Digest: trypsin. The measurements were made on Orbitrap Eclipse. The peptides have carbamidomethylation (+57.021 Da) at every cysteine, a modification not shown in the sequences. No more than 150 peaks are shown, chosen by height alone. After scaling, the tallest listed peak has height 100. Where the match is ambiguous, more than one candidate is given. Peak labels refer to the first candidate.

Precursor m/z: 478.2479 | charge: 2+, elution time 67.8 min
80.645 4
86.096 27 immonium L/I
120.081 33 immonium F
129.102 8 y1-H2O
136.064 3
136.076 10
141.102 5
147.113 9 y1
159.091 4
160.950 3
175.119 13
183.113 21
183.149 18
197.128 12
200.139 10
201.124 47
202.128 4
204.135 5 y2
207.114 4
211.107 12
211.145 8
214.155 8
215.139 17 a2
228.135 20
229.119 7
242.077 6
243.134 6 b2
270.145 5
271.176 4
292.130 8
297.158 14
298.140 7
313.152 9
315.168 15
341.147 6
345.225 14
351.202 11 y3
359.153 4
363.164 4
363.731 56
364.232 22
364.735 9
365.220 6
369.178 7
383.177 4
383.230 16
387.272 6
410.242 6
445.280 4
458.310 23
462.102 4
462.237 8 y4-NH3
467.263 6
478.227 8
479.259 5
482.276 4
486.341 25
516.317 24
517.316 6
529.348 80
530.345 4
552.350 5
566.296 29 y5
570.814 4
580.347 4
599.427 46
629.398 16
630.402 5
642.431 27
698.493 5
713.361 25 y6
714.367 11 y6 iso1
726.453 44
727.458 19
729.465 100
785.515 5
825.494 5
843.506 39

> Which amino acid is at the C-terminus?
Residue: lysine (K).

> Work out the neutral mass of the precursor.
954.481 Da, calculated as (m/z − 1.00728) × 2.

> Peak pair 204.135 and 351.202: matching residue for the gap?
The residue matching the gap of 147.067 is phenylalanine (F), residue mass 147.068.

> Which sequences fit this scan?
ELFSQFGK (98%)
Probably mixed in: LNSLAIGLR [z=2] - y1 175.119, b2 228.135, b3 315.168, y3 345.225, y4 458.310, y5 529.348, y6 642.431, y7 729.465, y8 843.506